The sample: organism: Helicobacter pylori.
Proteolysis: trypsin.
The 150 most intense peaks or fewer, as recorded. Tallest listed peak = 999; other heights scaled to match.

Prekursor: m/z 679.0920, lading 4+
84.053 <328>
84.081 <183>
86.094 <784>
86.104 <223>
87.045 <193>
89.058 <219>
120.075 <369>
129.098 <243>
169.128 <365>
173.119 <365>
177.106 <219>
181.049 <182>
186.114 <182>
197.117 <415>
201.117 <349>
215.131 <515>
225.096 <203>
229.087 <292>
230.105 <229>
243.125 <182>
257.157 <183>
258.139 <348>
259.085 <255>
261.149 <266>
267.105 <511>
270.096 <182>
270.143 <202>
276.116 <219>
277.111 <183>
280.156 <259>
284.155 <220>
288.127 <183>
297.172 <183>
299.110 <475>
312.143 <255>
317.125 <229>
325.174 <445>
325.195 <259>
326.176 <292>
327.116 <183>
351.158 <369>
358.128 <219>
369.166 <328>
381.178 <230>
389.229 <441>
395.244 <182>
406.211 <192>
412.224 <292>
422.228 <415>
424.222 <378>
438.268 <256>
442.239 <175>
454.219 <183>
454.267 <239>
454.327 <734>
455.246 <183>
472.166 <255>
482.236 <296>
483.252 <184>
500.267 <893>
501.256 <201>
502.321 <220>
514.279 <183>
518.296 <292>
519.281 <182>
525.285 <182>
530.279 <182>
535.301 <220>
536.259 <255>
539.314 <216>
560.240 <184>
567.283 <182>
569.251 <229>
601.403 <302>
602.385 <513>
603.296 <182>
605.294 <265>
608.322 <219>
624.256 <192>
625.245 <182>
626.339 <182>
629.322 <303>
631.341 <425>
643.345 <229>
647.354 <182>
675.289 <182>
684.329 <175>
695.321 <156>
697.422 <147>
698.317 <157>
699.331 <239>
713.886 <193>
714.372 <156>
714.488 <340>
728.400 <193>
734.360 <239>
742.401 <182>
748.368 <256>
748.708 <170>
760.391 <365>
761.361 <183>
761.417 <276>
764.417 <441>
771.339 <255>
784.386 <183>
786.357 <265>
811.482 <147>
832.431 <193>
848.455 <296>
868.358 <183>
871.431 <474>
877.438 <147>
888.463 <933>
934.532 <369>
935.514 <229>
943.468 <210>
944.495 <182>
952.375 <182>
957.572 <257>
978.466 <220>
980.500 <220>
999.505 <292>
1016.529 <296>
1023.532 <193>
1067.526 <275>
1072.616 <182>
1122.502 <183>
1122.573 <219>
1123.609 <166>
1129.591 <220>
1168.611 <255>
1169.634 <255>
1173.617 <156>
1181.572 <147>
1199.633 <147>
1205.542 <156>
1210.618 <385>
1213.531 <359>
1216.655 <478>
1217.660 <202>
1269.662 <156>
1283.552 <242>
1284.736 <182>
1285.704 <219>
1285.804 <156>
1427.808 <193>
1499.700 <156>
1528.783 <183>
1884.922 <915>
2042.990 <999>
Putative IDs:
1) EISGIFLSNGPGDPLSLQQEIEEIK - 0.90
PTMs: none
Molecular formula: C120H193N29O42
Theoretical neutral mass: 2712.3858 Da
Mass error: -17.3 ppm
Share of listed intensity explained: 17%
Bonds covered: 8 of 24
Protein match: Carbamoyl phosphate synthase small chain (carA, A0AB36KB58)
Organism: Helicobacter pylori
Precursor neutral mass: 2712.339 Da
Order not shown by the fragments: E1-I5, F6-G10, P11-D13, P14-L15, E20-K25
Interpreted peaks: 888.463 -> y7, 500.267 -> b5, 86.094 -> Imm-L/I, 1216.655 -> y10, 871.431 -> y7-NH3, 760.391 -> y6, 629.322 -> b6-H2O, 848.455 -> y15 2+, 1016.529 -> y8, 999.505 -> y8-NH3, 1129.591 -> y9, 943.468 -> b9-H2O, 1217.660 -> y10 isotope, 501.256 -> y4-NH3, 713.886 -> y12 2+, 84.081 -> Imm-K-NH3, 186.114 -> y3-H2O 2+, 742.401 -> b7-H2O, 1199.633 -> y10-NH3